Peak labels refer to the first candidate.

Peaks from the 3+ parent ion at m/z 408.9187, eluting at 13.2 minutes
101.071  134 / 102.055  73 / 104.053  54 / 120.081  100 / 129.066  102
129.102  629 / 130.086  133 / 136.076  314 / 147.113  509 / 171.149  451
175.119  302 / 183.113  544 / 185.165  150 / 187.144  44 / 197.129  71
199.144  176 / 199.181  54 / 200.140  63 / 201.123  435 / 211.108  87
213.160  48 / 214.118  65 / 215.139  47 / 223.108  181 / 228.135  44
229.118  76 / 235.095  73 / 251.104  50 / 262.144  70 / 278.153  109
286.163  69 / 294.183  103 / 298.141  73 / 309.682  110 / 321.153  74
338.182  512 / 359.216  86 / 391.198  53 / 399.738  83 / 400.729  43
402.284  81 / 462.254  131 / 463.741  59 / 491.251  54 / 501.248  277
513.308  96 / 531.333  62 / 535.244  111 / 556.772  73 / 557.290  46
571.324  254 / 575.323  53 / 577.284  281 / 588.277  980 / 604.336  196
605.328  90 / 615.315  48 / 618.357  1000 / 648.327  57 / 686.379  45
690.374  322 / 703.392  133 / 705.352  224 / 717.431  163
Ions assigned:
  175.12 y(1)
  183.11 b(2)-17
  200.14 b(2)
  286.16 y(5)^2
  513.31 y(9)^2
  571.32 y(5)
Possible identities:
* AKVNIKPLADR	80%

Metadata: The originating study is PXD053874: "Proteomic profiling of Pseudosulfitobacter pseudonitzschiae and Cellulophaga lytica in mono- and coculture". Species in the dataset: Cellulophaga lytica and Pseudosulfitobacter pseudonitzschiae. Experimental condition: material: cells from agar colonies; medium: RMAR agar (1.2% agar). Enzyme: trypsin. Spectra were acquired by HCD fragmentation; the instrument was Orbitrap Exploris 480.